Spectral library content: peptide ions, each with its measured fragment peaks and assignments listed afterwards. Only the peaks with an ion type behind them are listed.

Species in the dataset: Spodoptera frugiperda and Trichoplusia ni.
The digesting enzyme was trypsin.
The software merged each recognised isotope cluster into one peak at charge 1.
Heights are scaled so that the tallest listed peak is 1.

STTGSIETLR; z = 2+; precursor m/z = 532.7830
159.077,0.05 (internal-TG)
161.092,0.18 (a2)
171.077,0.10 (b2-18)
175.121,0.05 (y1)
185.092,0.02 (internal-TT-18)
189.087,0.14 (b2)
203.103,0.02 (internal-TT)
228.098,0.04 (internal-TGS-18)
246.108,0.03 (internal-TGS)
272.124,0.11 (b3-18)
288.204,0.02 (y2)
329.144,0.03 (b4-18)
389.251,0.12 (y3)
500.284,0.02 (y4-18)
518.294,0.34 (y4)
631.379,0.23 (y5)
700.400,0.03 (y6-18)
718.411,0.35 (y6)
757.420,0.04 (y7-18)
775.432,0.83 (y7)
858.469,0.30 (y8-18)
876.480,1.00 (y8)
Confidence: confident

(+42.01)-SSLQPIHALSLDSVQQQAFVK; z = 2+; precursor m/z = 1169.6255
147.113,0.10 (y1)
257.124,0.10 (internal-QQ)
302.172,0.10 (a3)
312.156,0.30 (b3-18)
330.167,0.41 (b3)
348.205,0.17 (internal-PIH)
393.250,0.21 (y3)
419.238,0.10 (internal-PIHA)
458.224,0.11 (b4)
464.286,0.22 (y4)
592.346,0.11 (y5)
720.406,0.10 (y6)
805.419,0.40 (b7)
848.463,0.17 (y7)
876.462,0.28 (b8)
989.542,0.33 (b9)
1034.571,0.25 (y9)
1149.598,0.23 (y10)
1262.671,0.07 (y11)
1304.681,0.20 (b12)
1349.685,0.34 (y12)
1391.706,0.20 (b13)
1462.798,0.56 (y13)
1472.786,0.14 (b14-18)
1490.793,0.20 (b14)
1533.837,0.41 (y14)
1618.833,0.31 (b15)
1670.891,0.48 (y15)
1746.892,0.08 (b16)
1881.030,1.00 (y17)
Confidence: confident